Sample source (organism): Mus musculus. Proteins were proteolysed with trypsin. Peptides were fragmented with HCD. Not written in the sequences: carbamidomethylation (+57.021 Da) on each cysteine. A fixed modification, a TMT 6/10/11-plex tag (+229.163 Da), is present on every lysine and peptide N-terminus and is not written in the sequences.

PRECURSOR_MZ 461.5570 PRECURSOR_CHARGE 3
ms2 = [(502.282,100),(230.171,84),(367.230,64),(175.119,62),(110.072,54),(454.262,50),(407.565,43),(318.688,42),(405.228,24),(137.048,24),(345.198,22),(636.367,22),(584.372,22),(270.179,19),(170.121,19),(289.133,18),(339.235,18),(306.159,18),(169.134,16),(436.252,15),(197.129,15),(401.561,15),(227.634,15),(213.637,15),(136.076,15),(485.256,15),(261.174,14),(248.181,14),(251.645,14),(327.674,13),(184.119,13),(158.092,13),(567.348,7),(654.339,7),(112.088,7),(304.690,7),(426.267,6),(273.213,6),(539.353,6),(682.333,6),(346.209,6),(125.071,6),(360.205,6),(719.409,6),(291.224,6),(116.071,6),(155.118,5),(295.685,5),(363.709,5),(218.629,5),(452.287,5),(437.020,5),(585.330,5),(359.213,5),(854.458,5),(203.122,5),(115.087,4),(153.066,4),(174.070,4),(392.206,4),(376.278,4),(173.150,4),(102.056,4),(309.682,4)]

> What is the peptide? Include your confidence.
HSIS[Phospho]M[Oxidation]PVMR
Reliability: firm

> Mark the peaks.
{"110.072": "imm(H)", "112.088": "imm(R-NH3)", "158.092": "y1-NH3", "169.134": "int. PV-CO", "175.119": "y1", "184.119": "b1²⁺", "197.129": "int. PV", "218.629": "b2-H2O²⁺", "227.634": "b2²⁺", "230.171": "cleaved tag", "251.645": "y4²⁺", "289.133": "y2-NH3", "306.159": "y2", "318.688": "b4-H3PO4²⁺", "339.235": "a1", "367.230": "b1", "392.206": "b5-H3PO4²⁺", "405.228": "y3", "426.267": "a2", "436.252": "b2-H2O", "454.262": "b2", "485.256": "y4-NH3", "502.282": "y4", "539.353": "a3", "567.348": "b3", "636.367": "b4-H3PO4"}

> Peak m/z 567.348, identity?
Ion: b3. m/z: 567.348. Corresponds to the first 3 residues (HSI), charge 1+.

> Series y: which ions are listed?
y1, y2, y3 and y4.